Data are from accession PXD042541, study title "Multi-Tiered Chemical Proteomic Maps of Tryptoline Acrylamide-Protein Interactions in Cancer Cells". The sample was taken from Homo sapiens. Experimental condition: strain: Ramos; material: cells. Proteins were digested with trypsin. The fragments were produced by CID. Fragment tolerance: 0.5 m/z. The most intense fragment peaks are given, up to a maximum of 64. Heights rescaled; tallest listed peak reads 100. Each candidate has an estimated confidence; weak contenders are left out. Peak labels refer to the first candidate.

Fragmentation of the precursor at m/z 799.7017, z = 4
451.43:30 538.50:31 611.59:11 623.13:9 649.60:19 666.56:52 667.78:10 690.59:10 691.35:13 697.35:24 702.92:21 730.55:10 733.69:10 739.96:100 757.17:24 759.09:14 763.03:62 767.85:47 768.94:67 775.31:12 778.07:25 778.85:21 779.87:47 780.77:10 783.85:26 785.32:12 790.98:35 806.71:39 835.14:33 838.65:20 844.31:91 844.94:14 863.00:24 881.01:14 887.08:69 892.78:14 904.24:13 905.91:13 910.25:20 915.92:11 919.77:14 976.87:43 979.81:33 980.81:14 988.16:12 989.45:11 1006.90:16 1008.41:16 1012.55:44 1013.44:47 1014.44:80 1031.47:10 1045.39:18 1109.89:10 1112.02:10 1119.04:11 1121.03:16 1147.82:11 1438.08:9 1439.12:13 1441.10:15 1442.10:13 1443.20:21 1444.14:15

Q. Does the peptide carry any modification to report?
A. Yes, the peptide has a TMTpro tag on the N-terminus, a TMTpro tag on K2 and a TMTpro tag on K20.

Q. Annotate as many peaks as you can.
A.
m/z 451.43: y1 +K(+304.21)
m/z 538.50: y2 +S
m/z 666.56: y3 +Q
m/z 892.78: y5 +LI
m/z 979.81: y6 +S
m/z 623.13: y8^2 +HQ
m/z 988.16: y15^2
m/z 1109.89: y17^2 +NE
m/z 611.59: b5^2
m/z 690.59: b7^2 +SA
m/z 863.00: b10^2 +TDE
m/z 919.77: b11^2 +I
m/z 976.87: b12^2 +N
m/z 1045.39: b13^2 +H
m/z 739.96: b14^3 +Q
m/z 768.94: b15^3 +S
m/z 806.71: b16^3 +L
m/z 844.31: b17^3 +I
m/z 887.08: b18^3 +Q
m/z 980.81: y6 M+1

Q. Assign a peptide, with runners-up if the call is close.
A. (+304.21)-IK(+304.21)QNESATDEINHQSLIQSK(+304.21) (99%)